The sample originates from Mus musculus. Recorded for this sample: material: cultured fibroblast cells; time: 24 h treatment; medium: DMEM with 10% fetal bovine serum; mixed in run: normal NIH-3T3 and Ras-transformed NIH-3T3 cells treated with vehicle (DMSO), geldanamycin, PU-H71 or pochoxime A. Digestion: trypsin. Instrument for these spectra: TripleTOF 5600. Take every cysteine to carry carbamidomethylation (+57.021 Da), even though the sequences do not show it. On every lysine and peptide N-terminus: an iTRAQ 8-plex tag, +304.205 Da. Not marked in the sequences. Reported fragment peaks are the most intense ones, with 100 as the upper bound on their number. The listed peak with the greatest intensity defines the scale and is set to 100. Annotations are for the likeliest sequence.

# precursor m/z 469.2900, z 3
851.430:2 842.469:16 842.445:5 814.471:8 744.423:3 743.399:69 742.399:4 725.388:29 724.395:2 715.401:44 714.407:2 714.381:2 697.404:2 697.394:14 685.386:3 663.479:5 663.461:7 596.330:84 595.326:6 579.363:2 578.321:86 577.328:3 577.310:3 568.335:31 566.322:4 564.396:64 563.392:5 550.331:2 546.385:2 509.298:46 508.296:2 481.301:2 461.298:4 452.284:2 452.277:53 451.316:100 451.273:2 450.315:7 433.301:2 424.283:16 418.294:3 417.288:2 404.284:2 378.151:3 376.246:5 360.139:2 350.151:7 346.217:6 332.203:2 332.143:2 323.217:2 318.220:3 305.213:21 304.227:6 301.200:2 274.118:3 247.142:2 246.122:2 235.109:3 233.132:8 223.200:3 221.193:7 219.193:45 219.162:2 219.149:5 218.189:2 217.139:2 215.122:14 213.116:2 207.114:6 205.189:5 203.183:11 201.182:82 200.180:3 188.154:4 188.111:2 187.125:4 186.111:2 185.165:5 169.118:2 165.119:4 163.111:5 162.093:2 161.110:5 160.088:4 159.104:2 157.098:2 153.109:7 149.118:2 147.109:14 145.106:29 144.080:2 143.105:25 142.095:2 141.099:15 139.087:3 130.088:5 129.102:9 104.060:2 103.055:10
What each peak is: {"y1": 451.316, "y2": 564.396, "y3": 663.479, "b1": 452.284, "b2": 509.298, "b3": 596.330, "b4": 743.399, "b5": 842.469, "y2-18": 546.385, "b3-18": 578.321, "b4-18": 725.388, "a1": 424.283, "a2": 481.301, "a3": 568.335, "a4": 715.401, "a5": 814.471, "internal-FV-28": 219.149, "internal-FV": 247.142, "whole tag": 305.213}
Likeliest peptide: FGSFVLK
Confidence in the match: very strong, 99%
Competing matches: n/a
Modifications: only the fixed ones | Calculated monoisotopic mass: 1404.8590 Da | Mass error: -7.7 ppm | Share of listed intensity explained: 54% | Bonds covered: 6 of 6 | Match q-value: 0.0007 | Order not fixed by the main ion series: none